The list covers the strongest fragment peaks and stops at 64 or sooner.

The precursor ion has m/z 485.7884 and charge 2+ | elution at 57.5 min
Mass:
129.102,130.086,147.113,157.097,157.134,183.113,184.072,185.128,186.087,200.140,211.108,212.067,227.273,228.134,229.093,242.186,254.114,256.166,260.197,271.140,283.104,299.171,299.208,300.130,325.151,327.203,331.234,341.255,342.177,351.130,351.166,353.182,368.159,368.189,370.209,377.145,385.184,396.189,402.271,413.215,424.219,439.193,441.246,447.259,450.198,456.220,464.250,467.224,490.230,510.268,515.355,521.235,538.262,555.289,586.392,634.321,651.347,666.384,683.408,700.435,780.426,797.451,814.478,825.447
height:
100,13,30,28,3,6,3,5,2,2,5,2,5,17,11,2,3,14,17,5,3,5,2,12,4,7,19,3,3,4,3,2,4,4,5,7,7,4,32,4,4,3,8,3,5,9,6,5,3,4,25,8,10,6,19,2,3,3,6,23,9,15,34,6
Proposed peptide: [+43.0058]-LNNALAAIK (80%)
Neutral mass: 969.562 Da
Interpreted peaks: 129.102 = a1+, 130.086 = y1-NH3+, 147.113 = y1+, 157.097 = b1+, 157.134 = int(AL-CO), 185.128 = int(AL), 186.087 = int(NA), 229.093 = int(NN), 242.186 = y2-H2O+, 254.114 = b2-NH3+, 256.166 = int(ALA), 260.197 = y2+, 271.140 = b2+, 299.171 = int(NAL), 300.130 = int(NNA), 327.203 = int(ALAA), 331.234 = y3+, 368.159 = b3-NH3+, 370.209 = int(NALA), 385.184 = b3+, 402.271 = y4+, 413.215 = int(NNAL), 439.193 = b4-NH3+, 456.220 = b4+, 515.355 = y5+, 586.392 = y6+, 683.408 = y7-NH3+, 700.435 = y7+, 797.451 = y8-NH3+, 814.478 = y8+

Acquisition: Proteolytic enzyme: trypsin. The fragments were produced by HCD.